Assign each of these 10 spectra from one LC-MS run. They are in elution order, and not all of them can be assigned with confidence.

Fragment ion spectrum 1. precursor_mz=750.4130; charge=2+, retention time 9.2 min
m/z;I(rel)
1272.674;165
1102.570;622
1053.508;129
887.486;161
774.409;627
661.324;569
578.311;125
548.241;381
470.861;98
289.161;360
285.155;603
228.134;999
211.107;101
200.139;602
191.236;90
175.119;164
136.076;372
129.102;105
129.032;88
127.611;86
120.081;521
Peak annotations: 175.119 [y1], 289.161 [y2], 548.241 [y5], 661.324 [y6], 774.409 [y7], 887.486 [y8], 228.134 [b2], 285.155 [b3], 211.107 [b2-NH3], 200.139 [a2]
Top hit: NLGINTLLLSGDNR
Confidence: 99%
PTMs: none | Theoretical neutral mass: 1498.8104 Da | Backbone bonds with an ion: 8 of 13

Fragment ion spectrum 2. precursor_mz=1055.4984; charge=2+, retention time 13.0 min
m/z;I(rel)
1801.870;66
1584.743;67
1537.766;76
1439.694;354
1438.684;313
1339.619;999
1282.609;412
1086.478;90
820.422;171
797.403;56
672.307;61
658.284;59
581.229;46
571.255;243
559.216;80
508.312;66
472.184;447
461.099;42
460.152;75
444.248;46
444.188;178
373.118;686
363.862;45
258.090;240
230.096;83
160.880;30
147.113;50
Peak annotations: 147.113 [y1], 508.312 [y4], 797.403 [y7], 1086.478 [y9], 1282.609 [y11], 1339.619 [y12], 1438.684 [y13], 1537.766 [y14], 672.307 [b6], 230.096 [int(PC(cam)-CO)], 258.090 [int(PC(cam))], 373.118 [int(PC(cam)D)], 460.152 [int(SPC(cam)D)], 472.184 [int(PC(cam)DV)], 571.255 [int(PC(cam)DVV)], 1439.694 [y13+i]
Top hit: ISPC(cam)DVVGPVC(cam)ESSDTFLK
Confidence: 90%
PTMs: carbamidomethylation on C4 and carbamidomethylation on C11 | Theoretical neutral mass: 2108.9758 Da | Backbone bonds with an ion: 8 of 18

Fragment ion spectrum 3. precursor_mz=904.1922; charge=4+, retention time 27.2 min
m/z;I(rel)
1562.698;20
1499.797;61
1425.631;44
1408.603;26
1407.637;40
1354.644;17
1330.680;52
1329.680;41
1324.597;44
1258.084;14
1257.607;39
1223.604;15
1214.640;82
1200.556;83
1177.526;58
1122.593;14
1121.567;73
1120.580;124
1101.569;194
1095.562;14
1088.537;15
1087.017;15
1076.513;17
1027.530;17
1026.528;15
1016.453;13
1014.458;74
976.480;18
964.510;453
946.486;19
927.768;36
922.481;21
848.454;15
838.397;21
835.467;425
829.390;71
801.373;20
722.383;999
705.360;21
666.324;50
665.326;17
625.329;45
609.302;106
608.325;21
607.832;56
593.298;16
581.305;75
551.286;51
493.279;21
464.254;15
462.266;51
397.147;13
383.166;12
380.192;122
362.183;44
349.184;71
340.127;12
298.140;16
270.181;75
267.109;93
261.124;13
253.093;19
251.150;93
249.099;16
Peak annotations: 349.184 [y3], 462.266 [y4], 625.329 [y5], 722.383 [y6], 835.467 [y7], 964.510 [y8], 1101.569 [y9], 551.286 [y9^2], 1214.640 [y10], 607.832 [y10^2], 1329.680 [y11], 1499.797 [y13], 1026.528 [y19^2], 270.181 [b3], 609.302 [b6], 666.324 [b7], 829.390 [b8], 1014.458 [b10], 1177.526 [b11], 1324.597 [b12], 1425.631 [b13], 1562.698 [b14], 1200.556 [b23^2], 838.397 [b24^3], 705.360 [y6-NH3], 946.486 [y8-H2O], 1407.637 [b13-H2O], 1408.603 [b13-NH3], 581.305 [a6], 249.099 [int(HE-H2O)], 251.150 [int(IH)], 253.093 [int(DH)], 261.124 [int(PY)], 267.109 [int(HE)], 340.127 [int(SDH)], 362.183 [int(IHE-H2O)], 380.192 [int(IHE)], 383.166 [int(HSTG)], 397.147 [int(SDHG)], 493.279 [int(IHEL)], 1330.680 [y11+i]
Top hit: GVISDHGYGQYFTHSTGHGIGLDIHELPYISSR
Confidence: 99%
PTMs: none | Theoretical neutral mass: 3612.7386 Da | Backbone bonds with an ion: 19 of 32

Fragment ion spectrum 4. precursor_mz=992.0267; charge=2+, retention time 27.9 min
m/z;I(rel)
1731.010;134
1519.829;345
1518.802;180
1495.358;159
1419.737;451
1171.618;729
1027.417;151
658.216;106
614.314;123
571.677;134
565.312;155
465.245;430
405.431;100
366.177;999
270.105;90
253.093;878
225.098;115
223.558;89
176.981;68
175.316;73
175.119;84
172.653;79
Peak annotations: 175.119 [y1], 1171.618 [y10], 1419.737 [y12], 1518.802 [y13], 253.093 [b2], 366.177 [b3], 465.245 [b4], 225.098 [a2]
Top hit: DHLVVFTPNFSQNPLVR
Confidence: 90%
PTMs: none | Theoretical neutral mass: 1982.0374 Da | Backbone bonds with an ion: 6 of 16

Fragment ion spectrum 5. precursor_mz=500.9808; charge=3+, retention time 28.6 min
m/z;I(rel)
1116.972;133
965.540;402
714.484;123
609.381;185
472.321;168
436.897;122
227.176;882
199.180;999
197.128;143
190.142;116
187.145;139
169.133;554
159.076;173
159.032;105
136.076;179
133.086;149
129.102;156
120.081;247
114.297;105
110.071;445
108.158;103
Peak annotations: 472.321 [y4], 609.381 [y5], 965.540 [y8], 227.176 [b2], 199.180 [a2], 169.133 [int(PV-CO)], 197.128 [int(PV)], 110.071 [immonium H]
Top hit: LLLPVENLHLIAR
Confidence: 90%
PTMs: none | Theoretical neutral mass: 1499.9188 Da | Backbone bonds with an ion: 4 of 12

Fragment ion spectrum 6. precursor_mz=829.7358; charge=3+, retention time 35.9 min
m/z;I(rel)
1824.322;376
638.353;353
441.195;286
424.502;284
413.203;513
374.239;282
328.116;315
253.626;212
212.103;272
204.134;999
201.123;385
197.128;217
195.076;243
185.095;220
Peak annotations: 204.134 [y2], 374.239 [y4], 638.353 [y6], 328.116 [b3], 441.195 [b4], 195.076 [b2-H2O], 185.095 [a2], 413.203 [a4], 197.128 [int(PV)], 201.123 [int(LS)]
Top hit: (pyro)-QTDIDPVPETLSDNNNLTYGIGK
Confidence: 60%

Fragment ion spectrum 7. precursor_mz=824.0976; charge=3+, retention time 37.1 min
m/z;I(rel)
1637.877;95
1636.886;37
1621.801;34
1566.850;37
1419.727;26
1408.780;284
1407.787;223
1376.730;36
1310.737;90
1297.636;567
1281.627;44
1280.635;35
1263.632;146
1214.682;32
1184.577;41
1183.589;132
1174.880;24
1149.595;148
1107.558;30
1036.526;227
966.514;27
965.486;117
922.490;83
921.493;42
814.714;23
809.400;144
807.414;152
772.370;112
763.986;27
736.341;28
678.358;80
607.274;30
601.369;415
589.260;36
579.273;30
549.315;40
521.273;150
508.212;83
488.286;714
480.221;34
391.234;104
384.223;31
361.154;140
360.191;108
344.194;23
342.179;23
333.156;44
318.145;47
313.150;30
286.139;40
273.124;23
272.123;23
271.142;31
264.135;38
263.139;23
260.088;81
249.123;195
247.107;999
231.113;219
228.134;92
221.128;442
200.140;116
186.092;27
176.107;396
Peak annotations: 391.234 [y3], 488.286 [y4], 601.369 [y5], 1310.737 [y11], 1407.787 [y12], 1636.886 [y15], 249.123 [b2], 508.212 [b5], 607.274 [b6], 231.113 [b2-H2O], 318.145 [b3-H2O], 589.260 [b6-H2O], 221.128 [a2], 260.088 [int(SDG)], 271.142 [int(GVN)], 272.123 [int(DGV)], 342.179 [int(PPF)], 384.223 [int(GVNI)], 1408.780 [y12+i]
Top hit: FTSDGVNIAGTPPPRPFDIPPFK
Confidence: 90%
PTMs: none | Theoretical neutral mass: 2469.2692 Da | Backbone bonds with an ion: 9 of 22

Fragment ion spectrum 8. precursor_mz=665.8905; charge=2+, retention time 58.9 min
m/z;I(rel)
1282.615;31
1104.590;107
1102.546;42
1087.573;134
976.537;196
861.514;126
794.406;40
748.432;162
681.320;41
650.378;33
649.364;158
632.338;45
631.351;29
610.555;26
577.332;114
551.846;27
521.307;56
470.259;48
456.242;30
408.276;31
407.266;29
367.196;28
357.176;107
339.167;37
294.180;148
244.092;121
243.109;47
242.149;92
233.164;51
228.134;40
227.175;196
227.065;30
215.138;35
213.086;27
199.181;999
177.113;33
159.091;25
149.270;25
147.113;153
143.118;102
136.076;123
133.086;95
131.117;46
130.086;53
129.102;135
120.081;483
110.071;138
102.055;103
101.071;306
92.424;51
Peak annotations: 147.113 [y1], 294.180 [y2], 407.266 [y3], 521.307 [y4], 649.364 [y5], 748.432 [y6], 861.514 [y7], 976.537 [y8], 1104.590 [y9], 227.175 [b2], 470.259 [b4], 129.102 [y1-H2O], 130.086 [y1-NH3], 632.338 [y5-NH3], 1087.573 [y9-NH3], 199.181 [a2], 228.134 [int(VQ)], 242.149 [int(IQ)], 243.109 [int(QN)], 244.092 [int(QD)], 357.176 [int(IQD)], 456.242 [int(QDLV)], 101.071 [immonium Q], 120.081 [immonium F]
Top hit: IIQDLVQNIFK
Confidence: 99%
PTMs: none | Theoretical neutral mass: 1329.7656 Da | Backbone bonds with an ion: 9 of 10

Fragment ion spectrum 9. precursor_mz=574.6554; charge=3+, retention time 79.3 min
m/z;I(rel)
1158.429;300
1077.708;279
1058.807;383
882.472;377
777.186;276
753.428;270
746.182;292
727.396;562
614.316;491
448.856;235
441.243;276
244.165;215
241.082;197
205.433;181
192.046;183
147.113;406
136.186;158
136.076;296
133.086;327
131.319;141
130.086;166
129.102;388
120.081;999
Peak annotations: 147.113 [y1], 753.428 [y6], 882.472 [y7], 614.316 [b5], 727.396 [b6], 129.102 [y1-H2O], 130.086 [y1-NH3], 120.081 [immonium F]
Top hit: NKEELILEQLAFFK
Confidence: 90%
PTMs: none | Theoretical neutral mass: 1720.9400 Da | Backbone bonds with an ion: 5 of 13

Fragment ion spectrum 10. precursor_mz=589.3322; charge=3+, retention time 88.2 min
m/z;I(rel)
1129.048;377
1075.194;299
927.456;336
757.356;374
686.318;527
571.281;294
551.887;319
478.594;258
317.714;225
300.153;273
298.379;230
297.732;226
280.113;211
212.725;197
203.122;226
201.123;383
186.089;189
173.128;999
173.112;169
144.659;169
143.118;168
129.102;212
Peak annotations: 686.318 [y6], 757.356 [y7], 927.456 [y9], 201.123 [b2], 173.128 [a2], 300.153 [int(LEG)]
Top hit: TVLLEGILGIANGENPR
Confidence: 90%
PTMs: none | Theoretical neutral mass: 1764.9734 Da | Backbone bonds with an ion: 4 of 16

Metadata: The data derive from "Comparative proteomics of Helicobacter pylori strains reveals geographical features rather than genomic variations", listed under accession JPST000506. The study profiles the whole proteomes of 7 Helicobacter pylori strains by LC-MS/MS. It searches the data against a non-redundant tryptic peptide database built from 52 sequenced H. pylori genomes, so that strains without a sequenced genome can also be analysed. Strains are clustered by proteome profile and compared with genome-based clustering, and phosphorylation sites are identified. Conditions of this sample: organism: Helicobacter pylori. The proteins were cleaved with trypsin.